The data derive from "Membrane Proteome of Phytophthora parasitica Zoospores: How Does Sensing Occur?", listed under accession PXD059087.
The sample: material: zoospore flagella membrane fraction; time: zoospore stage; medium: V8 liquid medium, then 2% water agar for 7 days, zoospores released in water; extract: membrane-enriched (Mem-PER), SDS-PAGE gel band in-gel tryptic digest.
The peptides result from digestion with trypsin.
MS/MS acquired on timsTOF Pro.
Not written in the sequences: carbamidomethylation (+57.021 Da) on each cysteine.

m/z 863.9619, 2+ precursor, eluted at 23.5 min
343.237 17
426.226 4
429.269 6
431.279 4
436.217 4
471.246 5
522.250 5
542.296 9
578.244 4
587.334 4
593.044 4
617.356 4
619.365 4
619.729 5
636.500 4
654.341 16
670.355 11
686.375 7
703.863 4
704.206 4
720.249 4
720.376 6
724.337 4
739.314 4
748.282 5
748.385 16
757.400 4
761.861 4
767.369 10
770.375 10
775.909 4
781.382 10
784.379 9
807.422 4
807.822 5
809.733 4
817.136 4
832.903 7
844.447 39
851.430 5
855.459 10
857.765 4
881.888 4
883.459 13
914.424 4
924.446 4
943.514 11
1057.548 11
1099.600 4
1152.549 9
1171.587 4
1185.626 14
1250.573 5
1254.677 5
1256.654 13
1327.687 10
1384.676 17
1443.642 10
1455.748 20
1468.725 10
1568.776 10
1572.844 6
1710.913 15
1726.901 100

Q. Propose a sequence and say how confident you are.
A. SALQAAQNVGTEDVPVK, probability 99%

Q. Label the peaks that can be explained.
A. y3 +PVK 343.237, y6 +EDV 686.375, y8 +GT 844.447, y9 +V 943.514, y10 +N 1057.548, y11 +Q 1185.626, y12 +A 1256.654, y13 +A 1327.687, y14 +Q 1455.748, b6 542.296, b7 +Q 670.355, b9 +NV 883.459, b14 1384.676, y15-H2O(2+) 775.909, b8-NH3 767.369, p 1726.901

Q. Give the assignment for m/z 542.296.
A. m/z 542.296 is labelled b6, which refers to the first 6 residues (SALQAA), charge 1+.

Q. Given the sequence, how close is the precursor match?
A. The mass error is +11.3 ppm, as the calculated m/z is 863.9521.